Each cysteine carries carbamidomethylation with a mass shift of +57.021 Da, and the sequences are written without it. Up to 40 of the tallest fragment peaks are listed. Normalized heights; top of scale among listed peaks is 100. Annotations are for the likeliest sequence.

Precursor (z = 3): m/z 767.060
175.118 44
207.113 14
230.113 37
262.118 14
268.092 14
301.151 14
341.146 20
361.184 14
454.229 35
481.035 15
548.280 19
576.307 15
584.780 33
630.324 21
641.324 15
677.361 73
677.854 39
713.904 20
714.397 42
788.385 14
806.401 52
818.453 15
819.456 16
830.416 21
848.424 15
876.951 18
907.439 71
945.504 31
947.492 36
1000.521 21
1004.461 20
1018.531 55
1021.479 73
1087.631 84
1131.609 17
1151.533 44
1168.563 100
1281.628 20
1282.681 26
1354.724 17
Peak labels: 175.118 = y1+ +R | 361.184 = y3+ +AD | 576.307 = y5+ +SK | 677.361 = y6+ +T | 806.401 = y7+ +E | 907.439 = y8+ +T | 454.229 = y8++ | 1021.479 = y9+ +N | 1168.563 = y10+ +F | 584.780 = y10++ | 1281.628 = y11+ +I | 641.324 = y11++ | 548.280 = b5+ | 848.424 = b8+ +VSN | 947.492 = b9+ +V | 1018.531 = b10+ +A | 1131.609 = b11+ +I | 788.385 = y7-H2O+ | 1004.461 = y9-NH3+ | 1151.533 = y10-NH3+ | 830.416 = b8-H2O+ | 1000.521 = b10-H2O+ | 262.118 = internal-FN | 301.151 = internal-VSN
Candidate: EAPLHVSNVAIFNTETSKADR (0.99)
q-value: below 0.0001
From protein: Large ribosomal subunit protein uL24 (rplX, Q9HWE6)
Position in protein: 61-81
Organism: Pseudomonas aeruginosa

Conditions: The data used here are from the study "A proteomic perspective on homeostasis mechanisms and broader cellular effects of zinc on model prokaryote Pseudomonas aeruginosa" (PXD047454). The biological material was derived from Pseudomonas aeruginosa PAO1. Sample conditions: material: cells; medium: M9 minimal medium; time: 16 h (mid-log phase). Proteolysis: trypsin. Acquisition was done on Q Exactive.